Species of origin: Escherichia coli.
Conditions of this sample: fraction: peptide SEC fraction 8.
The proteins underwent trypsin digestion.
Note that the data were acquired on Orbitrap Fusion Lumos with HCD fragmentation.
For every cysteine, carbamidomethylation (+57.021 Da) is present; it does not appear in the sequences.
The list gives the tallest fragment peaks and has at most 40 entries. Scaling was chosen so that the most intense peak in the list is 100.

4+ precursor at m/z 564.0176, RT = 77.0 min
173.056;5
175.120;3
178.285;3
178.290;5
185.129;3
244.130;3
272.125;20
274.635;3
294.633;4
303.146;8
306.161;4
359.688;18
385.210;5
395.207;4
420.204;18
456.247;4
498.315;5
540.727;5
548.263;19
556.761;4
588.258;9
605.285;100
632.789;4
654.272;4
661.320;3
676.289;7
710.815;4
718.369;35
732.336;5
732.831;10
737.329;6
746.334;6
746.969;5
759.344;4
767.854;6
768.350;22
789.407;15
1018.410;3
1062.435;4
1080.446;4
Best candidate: GDVLADGPSTDLGELALGQNMR + an aluminium ion in place of three protons (+23.958 Da) (site open)
Estimated probability: 0.90
Protein match: DNA-directed RNA polymerase subunit beta (rpoB, P0A8V4)
Taxon: Escherichia coli
Neutral mass: 2252.041 Da
Fragment ions:
173.056;5 [b2]
175.120;3 [y1]
178.285;3 [unassigned]
178.290;5 [unassigned]
185.129;3 [LA internal]
244.130;3 [a3]
272.125;20 [b3]
274.635;3 [y4++]
294.633;4 [y5-NH3++]
303.146;8 [y5++]
306.161;4 [y2]
359.688;18 [y6++]
385.210;5 [b4]
395.207;4 [y7++]
420.204;18 [y3]
456.247;4 [b5]
498.315;5 [unassigned]
540.727;5 [unassigned]
548.263;19 [y4]
556.761;4 [y10++]
588.258;9 [y5-NH3]
605.285;100 [y5]
632.789;4 [unassigned]
654.272;4 [unassigned]
661.320;3 [unassigned]
676.289;7 [unassigned]
710.815;4 [unassigned]
718.369;35 [y6]
732.336;5 [unassigned]
732.831;10 [unassigned]
737.329;6 [unassigned]
746.334;6 [unassigned]
746.969;5 [unassigned]
759.344;4 [unassigned]
767.854;6 [unassigned]
768.350;22 [unassigned]
789.407;15 [y7]
1018.410;3 [unassigned]
1062.435;4 [unassigned]
1080.446;4 [unassigned]